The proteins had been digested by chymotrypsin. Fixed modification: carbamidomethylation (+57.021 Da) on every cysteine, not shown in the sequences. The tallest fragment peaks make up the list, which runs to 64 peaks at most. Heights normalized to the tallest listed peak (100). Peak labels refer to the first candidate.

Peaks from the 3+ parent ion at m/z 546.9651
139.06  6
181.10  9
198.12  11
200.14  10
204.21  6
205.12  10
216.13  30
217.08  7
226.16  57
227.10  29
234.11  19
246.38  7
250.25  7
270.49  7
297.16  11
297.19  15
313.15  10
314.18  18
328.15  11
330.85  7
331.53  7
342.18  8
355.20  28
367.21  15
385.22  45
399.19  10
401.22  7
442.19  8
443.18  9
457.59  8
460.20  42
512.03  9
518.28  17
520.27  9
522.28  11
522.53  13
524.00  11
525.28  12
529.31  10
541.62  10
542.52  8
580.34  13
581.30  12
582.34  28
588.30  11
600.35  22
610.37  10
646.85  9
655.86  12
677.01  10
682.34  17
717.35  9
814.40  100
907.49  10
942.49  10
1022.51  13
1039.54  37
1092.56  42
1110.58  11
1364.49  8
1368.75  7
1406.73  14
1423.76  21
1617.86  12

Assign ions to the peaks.
b2-18 198.12, internal AK 200.14, b2 216.13, y2-17 217.08, internal PK 226.16, internal PE 227.10, y2 234.11, internal KAP 297.19, b3-17 313.15, internal KNA 314.18, internal PET 328.15, internal KPE 355.20, internal NAKA 385.22, y7-17(2+) 399.19, b4 401.22, y4-18 442.19, y4-17 443.18, y4 460.20, y9(2+) 520.27, b5 529.31, internal PKPEK 580.34, internal PEKPE 581.30, b6-18 582.34, y5 588.30, b6 600.35, internal PEKPET 682.34, y7 814.40, y8 942.49, y9-17 1022.51, y9 1039.54, y10 1110.58, y13-17 1406.73, y13 1423.76

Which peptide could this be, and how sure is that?
SKNAKAPKPEKPETN (secure)

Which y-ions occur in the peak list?
y2, y4, y5, y7, y8, y9, y10 and y13.

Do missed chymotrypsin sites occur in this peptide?
Missed cleavages: none.

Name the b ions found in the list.
b2, b4, b5 and b6.

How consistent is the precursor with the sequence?
Using the theoretical m/z of 546.9652, one obtains an error of -0.1 ppm.